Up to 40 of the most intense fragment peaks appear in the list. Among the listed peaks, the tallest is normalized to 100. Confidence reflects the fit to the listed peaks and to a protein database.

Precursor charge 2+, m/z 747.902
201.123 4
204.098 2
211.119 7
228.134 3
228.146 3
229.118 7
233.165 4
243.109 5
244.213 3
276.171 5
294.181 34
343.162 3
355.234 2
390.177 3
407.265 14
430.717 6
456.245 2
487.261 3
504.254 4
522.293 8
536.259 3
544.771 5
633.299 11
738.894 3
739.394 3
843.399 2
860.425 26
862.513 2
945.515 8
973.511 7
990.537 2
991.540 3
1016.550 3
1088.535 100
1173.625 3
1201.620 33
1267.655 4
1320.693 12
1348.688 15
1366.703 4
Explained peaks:
ion	m/z
y2 +FK	294.181
y3 +L	407.265
y4 +D	522.293
y8	991.540
y10 +FE	1267.655
b2 +AR	228.146
b4 +FE	504.254
b5 +E	633.299
b7 +IN	860.425
b7^2+	430.717
b8 +I	973.511
b8^2+	487.261
b9 +D	1088.535
b9^2+	544.771
b10 +L	1201.620
b11 +F	1348.688
y2-18	276.171
b2-17	211.119
b7-17	843.399
b9-17^2+	536.259
a8	945.515
a10	1173.625
a11	1320.693
precursor-18^2+	738.894
precursor-17^2+	739.394
internal-ID-28	201.123
internal-IN	228.134
internal-ID	229.118
internal-NID	343.162
internal-INID	456.245
Call: ARFEEINIDLFK (0.50); ARFEELNIDLFK (0.50)
I/L variants: identical fragment masses.

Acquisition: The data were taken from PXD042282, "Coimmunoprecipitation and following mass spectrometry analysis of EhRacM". This sample is of Entamoeba histolytica HM-1:IMSS origin. The sample: strain: HM-1:IMSS; material: trophozoites; genotype: HA-EhRacM overexpression; treatment: DSP crosslinking; medium: BIS medium; extract: anti-HA co-immunoprecipitation eluate. The protease used was trypsin. The mass spectrometer was Orbitrap Fusion Lumos.